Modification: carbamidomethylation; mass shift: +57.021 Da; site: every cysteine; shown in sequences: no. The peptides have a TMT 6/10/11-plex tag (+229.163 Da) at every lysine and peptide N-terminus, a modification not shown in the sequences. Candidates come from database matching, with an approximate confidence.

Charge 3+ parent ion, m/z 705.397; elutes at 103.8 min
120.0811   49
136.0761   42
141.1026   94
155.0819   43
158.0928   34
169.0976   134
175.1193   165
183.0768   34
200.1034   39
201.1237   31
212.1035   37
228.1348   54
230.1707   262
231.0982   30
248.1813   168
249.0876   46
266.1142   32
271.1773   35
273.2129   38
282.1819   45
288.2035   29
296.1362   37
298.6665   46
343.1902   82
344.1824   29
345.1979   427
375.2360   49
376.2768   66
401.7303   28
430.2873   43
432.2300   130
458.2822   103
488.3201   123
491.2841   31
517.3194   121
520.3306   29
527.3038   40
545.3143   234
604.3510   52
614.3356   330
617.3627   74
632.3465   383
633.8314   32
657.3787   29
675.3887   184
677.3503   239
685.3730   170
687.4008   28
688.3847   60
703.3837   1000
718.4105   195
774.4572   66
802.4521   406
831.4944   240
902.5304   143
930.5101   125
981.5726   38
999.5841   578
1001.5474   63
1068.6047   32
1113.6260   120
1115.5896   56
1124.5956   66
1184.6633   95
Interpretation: DISSAVQANPALTELSLR
Certainty: very strong
Chemical formula: C88[13C]4H157N24[15N]O31 | Monoisotopic mass: 2113.1582 Da | Intensity explained: 82% | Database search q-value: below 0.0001 | Species: Mus musculus | Precursor neutral mass: 2113.169 Da | Order taken from the database: none
Matched peaks:
- 141.1026: PA-28 internal
- 158.0928: y(1)-17
- 169.0976: PA internal
- 175.1193: y(1)
- 200.1034: QA internal
- 201.1237: IS internal
- 212.1035: NP internal
- 228.1348: VQ internal
- 230.1707: cleaved tag
- 231.0982: TE internal
- 271.1773: y(2)-17
- 282.1819: PAL internal
- 288.2035: y(2)
- 344.1824: LTE internal
- 345.1979: b(1)
- 375.2360: y(3)
- 430.2873: a(2)
- 458.2822: b(2)
- 488.3201: y(4)
- 517.3194: a(3)
- 527.3038: b(3)-18
- 545.3143: b(3)
- 604.3510: a(4)
- 614.3356: b(4)-18
- 617.3627: y(5)
- 632.3465: b(4)
- 675.3887: a(5)
- 685.3730: b(5)-18
- 703.3837: b(5)
- 718.4105: y(6)
- 774.4572: a(6)
- 802.4521: b(6)
- 831.4944: y(7)
- 902.5304: y(8)
- 930.5101: b(7)
- 981.5726: y(9)-18
- 999.5841: y(9)
- 1001.5474: b(8)
- 1113.6260: y(10)
- 1115.5896: b(9)
- 1184.6633: y(11)

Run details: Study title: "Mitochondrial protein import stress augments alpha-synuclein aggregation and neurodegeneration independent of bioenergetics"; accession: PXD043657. Sample organism: Mus musculus. Experimental condition: material: spinal cord, Triton X-100 insoluble fraction; extract: 0.5% Triton X-100 insoluble fraction. The protein sample was treated with trypsin for digestion. Spectra were acquired on Orbitrap Fusion Lumos.